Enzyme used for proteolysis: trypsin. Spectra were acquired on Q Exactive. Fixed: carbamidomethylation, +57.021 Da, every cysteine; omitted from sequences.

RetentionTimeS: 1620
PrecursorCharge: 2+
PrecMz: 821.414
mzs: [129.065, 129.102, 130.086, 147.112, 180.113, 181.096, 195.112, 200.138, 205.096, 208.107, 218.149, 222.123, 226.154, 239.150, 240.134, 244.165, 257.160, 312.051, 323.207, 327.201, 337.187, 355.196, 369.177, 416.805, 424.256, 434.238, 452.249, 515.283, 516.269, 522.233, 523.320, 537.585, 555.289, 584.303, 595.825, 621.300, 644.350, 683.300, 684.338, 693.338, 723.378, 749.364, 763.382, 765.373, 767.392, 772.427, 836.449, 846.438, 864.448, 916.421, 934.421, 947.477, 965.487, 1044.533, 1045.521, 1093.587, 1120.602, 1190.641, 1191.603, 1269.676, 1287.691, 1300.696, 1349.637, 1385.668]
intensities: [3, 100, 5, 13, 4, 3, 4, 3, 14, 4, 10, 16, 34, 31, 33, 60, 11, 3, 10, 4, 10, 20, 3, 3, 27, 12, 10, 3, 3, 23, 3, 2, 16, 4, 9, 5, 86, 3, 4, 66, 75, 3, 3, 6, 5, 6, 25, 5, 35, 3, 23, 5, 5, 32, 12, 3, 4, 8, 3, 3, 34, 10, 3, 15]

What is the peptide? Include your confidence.
1. KQPPKEPSEVPT(+79.97)PK | very strong

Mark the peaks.
mz,ion
129.102,y1-H2O
130.086,y1-NH3
147.112,y1
195.112,int PP
226.154,y2-H2O
239.150,b2-H2O
240.134,b2-NH3
244.165,y2
257.160,b2
323.207,int PPK
327.201,y3-H3PO4
337.187,b3-NH3
355.196,int PKE
424.256,y4-H3PO4
434.238,b4-NH3
452.249,int PPKE
522.233,y4
523.320,y5-H3PO4
595.825,y11-H3PO4++
621.300,y5
644.350,y12-H3PO4++
684.338,y12-H2O++
693.338,y12++
772.427,precursor-H3PO4++
836.449,y8-H3PO4
916.421,y8-H2O
934.421,y8
965.487,y9-H3PO4
1093.587,y10-H3PO4
1120.602,b10
1190.641,y11-H3PO4
1287.691,y12-H3PO4
1300.696,b12-H3PO4
1385.668,y12

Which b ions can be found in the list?
b2 and b10.

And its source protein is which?
High mobility group protein HMG-I/HMG-Y (Q3TVP0), residues 31 to 44 (shared; other genes: 1).